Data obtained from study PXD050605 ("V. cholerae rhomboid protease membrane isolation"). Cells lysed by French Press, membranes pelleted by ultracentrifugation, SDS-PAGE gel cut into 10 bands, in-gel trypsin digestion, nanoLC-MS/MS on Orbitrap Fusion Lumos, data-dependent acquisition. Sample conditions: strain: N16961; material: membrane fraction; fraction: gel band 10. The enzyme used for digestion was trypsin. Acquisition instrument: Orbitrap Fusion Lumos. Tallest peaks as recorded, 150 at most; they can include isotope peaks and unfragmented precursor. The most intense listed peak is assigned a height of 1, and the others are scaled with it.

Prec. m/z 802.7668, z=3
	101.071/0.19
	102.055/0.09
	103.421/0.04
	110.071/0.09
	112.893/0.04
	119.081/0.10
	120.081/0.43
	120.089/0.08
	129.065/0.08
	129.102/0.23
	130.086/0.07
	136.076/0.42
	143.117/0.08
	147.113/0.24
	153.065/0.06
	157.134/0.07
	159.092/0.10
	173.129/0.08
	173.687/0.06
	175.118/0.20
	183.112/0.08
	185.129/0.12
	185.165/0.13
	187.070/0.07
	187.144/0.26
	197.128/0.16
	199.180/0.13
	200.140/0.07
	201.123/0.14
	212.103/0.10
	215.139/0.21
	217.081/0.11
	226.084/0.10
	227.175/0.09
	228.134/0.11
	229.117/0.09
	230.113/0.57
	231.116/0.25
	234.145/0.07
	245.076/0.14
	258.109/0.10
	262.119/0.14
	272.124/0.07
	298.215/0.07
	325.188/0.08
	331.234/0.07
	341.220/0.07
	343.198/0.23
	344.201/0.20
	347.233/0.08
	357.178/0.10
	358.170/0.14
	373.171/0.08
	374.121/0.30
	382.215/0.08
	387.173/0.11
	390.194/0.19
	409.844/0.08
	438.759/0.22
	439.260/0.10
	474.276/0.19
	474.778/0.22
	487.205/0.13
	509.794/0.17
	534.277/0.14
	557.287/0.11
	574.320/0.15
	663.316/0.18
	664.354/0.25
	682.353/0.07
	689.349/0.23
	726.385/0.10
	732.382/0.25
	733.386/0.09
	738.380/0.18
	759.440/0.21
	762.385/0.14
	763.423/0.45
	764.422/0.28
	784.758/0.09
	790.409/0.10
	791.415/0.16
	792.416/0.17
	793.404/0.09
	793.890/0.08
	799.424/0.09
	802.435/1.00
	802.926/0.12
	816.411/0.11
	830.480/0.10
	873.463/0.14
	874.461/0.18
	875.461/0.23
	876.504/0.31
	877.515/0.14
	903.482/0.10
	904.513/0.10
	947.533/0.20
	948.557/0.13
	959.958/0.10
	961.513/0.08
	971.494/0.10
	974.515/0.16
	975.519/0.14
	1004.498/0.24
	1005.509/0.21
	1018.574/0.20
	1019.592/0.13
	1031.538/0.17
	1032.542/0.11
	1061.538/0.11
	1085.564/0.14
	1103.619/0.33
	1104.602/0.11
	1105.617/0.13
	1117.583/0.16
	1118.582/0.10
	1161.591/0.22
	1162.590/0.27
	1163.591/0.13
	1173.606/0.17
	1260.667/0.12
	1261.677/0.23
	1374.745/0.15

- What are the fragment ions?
  147.113 → y1 +K
390.194 → y3 +NE
574.320 → y5 +AL
689.349 → y6 +D
873.463 → y8 +AI
974.515 → y9 +T
1173.606 → y11 +AQ
664.354 → b6
763.423 → b7 +V
382.215 → b7(2+)
876.504 → b8 +I
438.759 → b8(2+)
947.533 → b9 +A
474.276 → b9(2+)
1018.574 → b10 +A
509.794 → b10(2+)
1105.617 → b11 +S
129.102 → y1-H2O
130.086 → y1-NH3
373.171 → y3-NH3
557.287 → y5-NH3
212.103 → internal-AAS-H2O
230.113 → internal-AAS
262.119 → internal-GFG
343.198 → internal-IAAS
357.178 → internal-LNE
358.170 → internal-AASQ
101.071 → Imm-Q
102.055 → Imm-E
120.081 → Imm-F
439.260 → b8(2+) isotope
474.778 → b9(2+) isotope
764.422 → b7 isotope
877.515 → b8 isotope
975.519 → y9 isotope

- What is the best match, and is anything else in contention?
  RGFGFVVIAASQAQTAIDALNEK
Assignment confidence: 99%

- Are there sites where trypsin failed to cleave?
  Cleavage did not occur after R1; the total is 1.

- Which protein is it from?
  RNA-binding protein (VC_0159, Q9KVI6), residues 105 to 127.

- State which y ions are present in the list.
  y1, y3, y5, y6, y8, y9 and y11.

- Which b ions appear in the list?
  b6, b7, b8, b9, b10 and b11.